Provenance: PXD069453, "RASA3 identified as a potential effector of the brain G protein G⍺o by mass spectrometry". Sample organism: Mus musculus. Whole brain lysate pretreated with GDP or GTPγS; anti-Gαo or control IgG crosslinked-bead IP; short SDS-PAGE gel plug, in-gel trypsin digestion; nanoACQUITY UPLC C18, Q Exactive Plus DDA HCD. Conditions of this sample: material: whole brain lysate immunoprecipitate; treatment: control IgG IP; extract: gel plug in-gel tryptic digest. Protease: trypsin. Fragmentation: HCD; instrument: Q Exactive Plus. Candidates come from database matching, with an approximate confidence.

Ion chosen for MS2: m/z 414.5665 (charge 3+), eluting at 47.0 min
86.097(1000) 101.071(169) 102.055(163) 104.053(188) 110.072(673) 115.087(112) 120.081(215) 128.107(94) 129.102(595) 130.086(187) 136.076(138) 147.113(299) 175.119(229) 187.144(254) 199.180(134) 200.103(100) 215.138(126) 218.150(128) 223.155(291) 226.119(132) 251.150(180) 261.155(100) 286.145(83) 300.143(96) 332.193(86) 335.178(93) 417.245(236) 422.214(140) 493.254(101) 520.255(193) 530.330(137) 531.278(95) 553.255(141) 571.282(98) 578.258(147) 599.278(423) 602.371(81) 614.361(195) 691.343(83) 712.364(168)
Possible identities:
#1 [Delta:H(2)C(2)]-ASREEILAQAK, leaning
Assignments:
y1	147.113
y2	218.150
y4	417.245
y5	530.330
b5	599.278
b5++	300.143
b6	712.364
y1-H2O	129.102
y1-NH3	130.086
a5	571.282
imm(L/I)	86.097
imm(Q)	101.071
imm(E)	102.055